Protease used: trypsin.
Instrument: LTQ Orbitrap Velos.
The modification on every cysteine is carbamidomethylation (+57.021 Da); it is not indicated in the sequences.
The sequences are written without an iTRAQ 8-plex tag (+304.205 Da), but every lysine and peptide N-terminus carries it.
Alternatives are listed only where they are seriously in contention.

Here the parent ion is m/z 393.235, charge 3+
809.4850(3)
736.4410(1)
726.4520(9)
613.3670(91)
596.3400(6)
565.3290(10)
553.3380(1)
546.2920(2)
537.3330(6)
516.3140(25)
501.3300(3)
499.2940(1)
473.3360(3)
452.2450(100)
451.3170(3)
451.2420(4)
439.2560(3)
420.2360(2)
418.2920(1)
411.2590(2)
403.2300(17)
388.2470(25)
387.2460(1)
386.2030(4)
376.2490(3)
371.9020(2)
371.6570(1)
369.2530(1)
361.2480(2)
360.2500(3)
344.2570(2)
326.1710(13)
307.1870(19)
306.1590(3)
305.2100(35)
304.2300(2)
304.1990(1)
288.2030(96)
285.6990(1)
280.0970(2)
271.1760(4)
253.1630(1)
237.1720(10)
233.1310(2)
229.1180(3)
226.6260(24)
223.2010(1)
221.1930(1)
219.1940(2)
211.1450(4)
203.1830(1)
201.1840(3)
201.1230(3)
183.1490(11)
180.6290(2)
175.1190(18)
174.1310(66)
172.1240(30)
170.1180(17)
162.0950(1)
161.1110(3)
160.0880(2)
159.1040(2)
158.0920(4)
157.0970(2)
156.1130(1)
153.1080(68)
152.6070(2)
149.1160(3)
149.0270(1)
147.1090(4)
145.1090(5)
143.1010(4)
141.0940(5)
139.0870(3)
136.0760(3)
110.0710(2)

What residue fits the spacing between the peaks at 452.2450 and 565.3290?
Gap of 113.0840 observed, consistent with residue mass 113.0841 for leucine or isoleucine (L/I).

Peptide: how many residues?
Length: 7 residues.

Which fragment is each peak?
[(175.1190, "y1"), (288.2030, "y2"), (403.2300, "y3"), (516.3140, "y4"), (613.3670, "y5"), (307.1870, "y5²⁺"), (726.4520, "y6"), (452.2450, "b1"), (565.3290, "b2"), (158.0920, "y1-NH3"), (271.1760, "y2-NH3"), (386.2030, "y3-NH3"), (596.3400, "y5-NH3"), (501.3300, "b2-CH4SO"), (537.3330, "a2"), (371.9020, "precursor-CH4SO³⁺"), (183.1490, "LP-CO internal"), (201.1230, "LD-CO internal"), (211.1450, "LP internal"), (229.1180, "LD internal"), (326.1710, "PLD internal"), (439.2560, "LPLD internal"), (305.2100, "intact tag")]

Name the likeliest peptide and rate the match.
M(+15.99)LPLDLR - 0.99

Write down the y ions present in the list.
y1, y2, y3, y4, y5 and y6.